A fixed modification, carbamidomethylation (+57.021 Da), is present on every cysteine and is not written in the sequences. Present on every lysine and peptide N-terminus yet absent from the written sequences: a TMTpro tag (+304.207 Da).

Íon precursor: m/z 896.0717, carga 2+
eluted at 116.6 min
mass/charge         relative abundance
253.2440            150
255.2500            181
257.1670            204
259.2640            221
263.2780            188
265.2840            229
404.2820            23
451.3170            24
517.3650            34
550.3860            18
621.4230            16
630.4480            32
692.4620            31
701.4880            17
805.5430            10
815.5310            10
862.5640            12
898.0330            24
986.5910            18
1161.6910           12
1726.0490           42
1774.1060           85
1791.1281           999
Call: VLIANNGIAAVK 0.90
Monoisotopic mass: 1790.1275 Da | Error: +0.8 ppm | Share of listed intensity explained: 49% | Cleavages seen: 11 of 11
Matched peaks: 1791.13 [precursor] | 517.37 [b2] | 630.45 [b3] | 692.46 [y4] | 451.32 [y1] | 404.28 [b1] | 986.59 [b7] | 550.39 [y2] | 701.49 [b4] | 621.42 [y3] | 862.56 [y6] | 1161.69 [y9] | 815.53 [b5] | 805.54 [y5]

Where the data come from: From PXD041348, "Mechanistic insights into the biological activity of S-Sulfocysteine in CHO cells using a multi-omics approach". Origin (species): Cricetulus griseus. Recorded for this sample: run type: fraction series; strain: CHO-K1 GS; material: cells; extract: tryptic peptides, high pH reversed-phase fraction; fraction: fraction 4. The proteins had been digested by trypsin. MS instrument: timsTOF Pro.